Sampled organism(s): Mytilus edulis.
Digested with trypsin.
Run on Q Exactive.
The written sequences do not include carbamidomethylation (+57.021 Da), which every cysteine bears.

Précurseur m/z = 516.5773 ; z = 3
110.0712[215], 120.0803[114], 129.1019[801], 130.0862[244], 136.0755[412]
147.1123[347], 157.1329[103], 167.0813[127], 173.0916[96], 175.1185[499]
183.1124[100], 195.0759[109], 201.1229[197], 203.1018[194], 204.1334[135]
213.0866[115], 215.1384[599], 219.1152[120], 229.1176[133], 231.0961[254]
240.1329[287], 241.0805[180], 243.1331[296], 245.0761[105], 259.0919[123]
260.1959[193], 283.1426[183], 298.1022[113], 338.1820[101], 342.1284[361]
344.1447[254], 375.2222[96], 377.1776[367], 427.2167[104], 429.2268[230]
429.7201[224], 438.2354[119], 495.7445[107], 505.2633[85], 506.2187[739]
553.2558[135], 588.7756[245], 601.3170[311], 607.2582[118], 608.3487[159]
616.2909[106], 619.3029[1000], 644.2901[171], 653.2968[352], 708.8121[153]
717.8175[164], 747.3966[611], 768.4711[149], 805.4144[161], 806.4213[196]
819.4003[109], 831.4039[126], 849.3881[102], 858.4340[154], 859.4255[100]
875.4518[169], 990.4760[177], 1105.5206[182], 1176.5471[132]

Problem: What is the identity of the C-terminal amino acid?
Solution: Arginine, written R.

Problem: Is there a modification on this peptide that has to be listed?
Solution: No, none.

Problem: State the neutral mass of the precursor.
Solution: The calculation (m/z − 1.00728) × 3 returns 1546.710 Da.

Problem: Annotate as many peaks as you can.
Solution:
175.1185: y1
377.1776: y3
506.2187: y4
619.3029: y5
747.3966: y6
875.4518: y7
438.2354: y7^2
990.4760: y8
495.7445: y8^2
553.2558: y9^2
1176.5471: y10
588.7756: y10^2
653.2968: y11^2
717.8175: y12^2
243.1331: b2
858.4340: y7-NH3
429.2268: y7-H2O^2
429.7201: y7-NH3^2
644.2901: y11-H2O^2
708.8121: y12-H2O^2
215.1384: a2
231.0961: internal-EE-CO
241.0805: internal-EE-H2O
259.0919: internal-EE

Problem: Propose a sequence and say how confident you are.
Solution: IEEADDQKIESDR
Reliability: 99%

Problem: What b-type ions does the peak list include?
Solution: b2.

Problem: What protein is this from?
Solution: DNAH (MEDL_44628, A0A8S3TJY6), residues 175 to 187.